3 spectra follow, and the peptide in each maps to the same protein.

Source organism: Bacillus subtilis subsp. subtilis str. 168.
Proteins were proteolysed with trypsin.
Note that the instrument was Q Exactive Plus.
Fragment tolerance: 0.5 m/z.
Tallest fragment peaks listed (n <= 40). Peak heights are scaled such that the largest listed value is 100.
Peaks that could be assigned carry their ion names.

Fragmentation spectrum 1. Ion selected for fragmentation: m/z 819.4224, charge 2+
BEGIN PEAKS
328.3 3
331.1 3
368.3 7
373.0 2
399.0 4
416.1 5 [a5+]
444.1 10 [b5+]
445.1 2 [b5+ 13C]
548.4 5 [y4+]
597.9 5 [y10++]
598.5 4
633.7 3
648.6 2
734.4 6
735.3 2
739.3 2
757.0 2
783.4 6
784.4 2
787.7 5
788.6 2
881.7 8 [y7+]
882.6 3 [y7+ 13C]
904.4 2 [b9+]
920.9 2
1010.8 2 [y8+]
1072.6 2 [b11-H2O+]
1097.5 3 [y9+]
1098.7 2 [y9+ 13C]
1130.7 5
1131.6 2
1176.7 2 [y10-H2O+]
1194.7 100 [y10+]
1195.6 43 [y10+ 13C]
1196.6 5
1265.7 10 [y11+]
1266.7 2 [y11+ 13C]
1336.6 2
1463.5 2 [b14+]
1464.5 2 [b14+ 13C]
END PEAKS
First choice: LGMAAPSEFSVM(+15.99)IIR (0.99)

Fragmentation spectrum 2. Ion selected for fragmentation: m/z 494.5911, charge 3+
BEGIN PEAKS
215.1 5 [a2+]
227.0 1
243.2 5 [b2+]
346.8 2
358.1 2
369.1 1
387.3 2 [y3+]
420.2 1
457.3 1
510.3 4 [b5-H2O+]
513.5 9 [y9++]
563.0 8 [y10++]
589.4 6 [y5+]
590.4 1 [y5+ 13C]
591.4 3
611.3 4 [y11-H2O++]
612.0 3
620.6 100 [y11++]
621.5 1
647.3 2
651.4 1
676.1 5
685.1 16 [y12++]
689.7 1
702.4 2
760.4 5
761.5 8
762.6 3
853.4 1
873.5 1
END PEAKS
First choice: LEDVADHISDVLR (0.99)

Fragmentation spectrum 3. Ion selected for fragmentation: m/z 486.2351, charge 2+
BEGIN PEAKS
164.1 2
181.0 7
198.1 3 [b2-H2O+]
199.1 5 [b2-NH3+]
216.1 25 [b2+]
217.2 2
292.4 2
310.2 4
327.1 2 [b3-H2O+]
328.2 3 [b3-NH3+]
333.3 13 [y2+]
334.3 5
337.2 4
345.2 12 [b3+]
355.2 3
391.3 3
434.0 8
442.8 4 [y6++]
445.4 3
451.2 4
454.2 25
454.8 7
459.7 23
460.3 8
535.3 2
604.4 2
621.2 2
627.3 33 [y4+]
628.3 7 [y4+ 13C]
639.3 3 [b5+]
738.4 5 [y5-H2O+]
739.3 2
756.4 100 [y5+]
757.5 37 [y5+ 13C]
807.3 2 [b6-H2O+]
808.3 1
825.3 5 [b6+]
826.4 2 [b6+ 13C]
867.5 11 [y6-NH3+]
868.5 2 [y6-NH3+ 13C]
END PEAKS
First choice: SQEFFWK (0.99)

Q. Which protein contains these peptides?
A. DNA-binding transcriptional activator AdeR (adeR, P71073).

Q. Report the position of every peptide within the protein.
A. LEDVADHISDVLR (28-40), SQEFFWK (169-175), LGMAAPSEFSVMIIR (194-208).

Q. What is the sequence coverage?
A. 35 of 422 residues (8%).